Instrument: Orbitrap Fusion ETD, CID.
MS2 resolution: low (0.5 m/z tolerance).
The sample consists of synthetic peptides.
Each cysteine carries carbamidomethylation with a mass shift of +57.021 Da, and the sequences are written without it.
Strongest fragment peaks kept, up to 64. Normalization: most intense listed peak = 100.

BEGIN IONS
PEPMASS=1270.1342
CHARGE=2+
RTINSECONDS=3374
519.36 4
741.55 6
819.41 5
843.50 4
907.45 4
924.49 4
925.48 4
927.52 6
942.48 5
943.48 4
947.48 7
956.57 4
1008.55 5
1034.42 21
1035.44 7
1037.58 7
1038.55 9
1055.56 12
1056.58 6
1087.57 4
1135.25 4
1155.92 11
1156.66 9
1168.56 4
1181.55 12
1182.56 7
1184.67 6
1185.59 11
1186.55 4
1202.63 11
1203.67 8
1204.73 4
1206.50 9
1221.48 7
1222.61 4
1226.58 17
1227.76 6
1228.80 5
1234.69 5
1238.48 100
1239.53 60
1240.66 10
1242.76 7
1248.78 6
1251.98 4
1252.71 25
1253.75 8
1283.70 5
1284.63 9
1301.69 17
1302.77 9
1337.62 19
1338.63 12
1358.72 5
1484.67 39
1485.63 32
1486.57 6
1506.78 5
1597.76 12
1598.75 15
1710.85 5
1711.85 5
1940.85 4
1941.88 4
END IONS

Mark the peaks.
| m/z | ion |
|---|---|
| 1238.48 | y10 |
| 1239.53 | y10 M+1 |
| 1484.67 | y12 |
| 1485.63 | y12 M+1 |
| 1034.42 | y8 |
| 1337.62 | y11 |
| 1301.69 | b12 |
| 1598.75 | y13 M+1 |
| 1597.76 | y13 |
| 1338.63 | y11 M+1 |
| 1181.55 | y9 |
| 1055.56 | b10 |
| 1202.63 | b11 |
| 1185.59 | b11-NH3 |
| 1302.77 | b12 M+1 |
| 1038.55 | b10-NH3 |
| 1284.63 | b12-NH3 |
| 1203.67 | b11 M+1 |
| 1221.48 | y10-NH3 |
| 1037.58 | b10-H2O |
| 1182.56 | y9 M+1 |
| 1035.44 | y8 M+1 |
| 947.48 | y7 |
| 1056.58 | b10 M+1 |
| 1184.67 | b11-H2O |
| 1710.85 | y14 |
| 942.48 | b9 |
| 1711.85 | y14 M+1 |
| 819.41 | y6 |
| 1283.70 | b12-H2O |
| 1358.72 | b13 |
| 1940.85 | y16 |
| 925.48 | b9-NH3 |
| 924.49 | b9-H2O |
| 519.36 | y4 |
| 1186.55 | b11-NH3 M+1 |
| 1222.61 | y10-NH3 M+1 |
| 1941.88 | y16 M+1 |

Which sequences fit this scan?
1. VATNNVTEIIFVGFSQNWSEQR (prob. 99%)

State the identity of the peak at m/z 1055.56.
The peak at m/z 1055.56 is assigned to b10, which represents the first 10 residues (VATNNVTEII), charge 1+.